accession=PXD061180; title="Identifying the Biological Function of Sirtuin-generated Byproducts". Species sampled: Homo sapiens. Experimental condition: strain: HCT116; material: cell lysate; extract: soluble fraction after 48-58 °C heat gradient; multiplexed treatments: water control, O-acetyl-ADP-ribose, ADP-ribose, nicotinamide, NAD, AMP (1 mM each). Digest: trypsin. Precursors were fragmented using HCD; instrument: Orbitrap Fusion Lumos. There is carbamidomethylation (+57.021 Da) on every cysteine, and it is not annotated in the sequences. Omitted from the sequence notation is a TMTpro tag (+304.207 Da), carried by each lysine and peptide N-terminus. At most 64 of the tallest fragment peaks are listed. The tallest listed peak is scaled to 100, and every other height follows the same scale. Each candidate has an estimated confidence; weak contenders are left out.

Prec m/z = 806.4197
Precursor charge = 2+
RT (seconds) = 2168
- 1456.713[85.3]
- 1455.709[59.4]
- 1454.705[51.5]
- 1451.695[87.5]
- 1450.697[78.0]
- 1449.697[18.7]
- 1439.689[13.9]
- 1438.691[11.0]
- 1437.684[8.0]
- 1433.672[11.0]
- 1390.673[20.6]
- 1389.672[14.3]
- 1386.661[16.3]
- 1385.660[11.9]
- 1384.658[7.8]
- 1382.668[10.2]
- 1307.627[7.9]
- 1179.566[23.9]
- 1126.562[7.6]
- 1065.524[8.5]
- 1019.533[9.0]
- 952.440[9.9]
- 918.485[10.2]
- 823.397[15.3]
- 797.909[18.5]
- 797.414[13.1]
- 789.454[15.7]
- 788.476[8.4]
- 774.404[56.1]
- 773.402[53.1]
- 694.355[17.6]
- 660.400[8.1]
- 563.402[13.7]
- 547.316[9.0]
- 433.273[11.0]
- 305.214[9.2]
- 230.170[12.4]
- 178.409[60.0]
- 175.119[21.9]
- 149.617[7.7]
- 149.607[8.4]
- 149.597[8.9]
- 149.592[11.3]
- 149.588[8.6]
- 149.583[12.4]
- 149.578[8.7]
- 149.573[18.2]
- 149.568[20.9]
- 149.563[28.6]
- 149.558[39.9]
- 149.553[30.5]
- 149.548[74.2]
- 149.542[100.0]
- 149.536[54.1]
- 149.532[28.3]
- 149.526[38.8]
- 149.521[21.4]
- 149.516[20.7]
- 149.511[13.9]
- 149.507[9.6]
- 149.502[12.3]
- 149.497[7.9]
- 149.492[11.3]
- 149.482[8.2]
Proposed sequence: QNLEETMSSLR - 0.90
PTMs: only the fixed ones; Chemical formula: C60[13C]7H115N17[15N]2O24S; Monoisotopic mass: 1610.8259 Da; Precursor mass error: -0.6 ppm; Matched intensity: 12%; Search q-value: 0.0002; Measured neutral mass: 1610.825 Da; Residues whose order the peaks leave open: M7-L10
Ion assignments: {"y1": 175.119, "intact tag": 305.214, "b1": 433.273, "b2": 547.316, "b3": 660.400, "y6": 694.355, "precursor-H2O^2": 797.414, "precursor-NH3^2": 797.909, "y7": 823.397, "b5": 918.485, "y8": 952.440, "b6": 1019.533, "y9": 1065.524, "y10": 1179.566}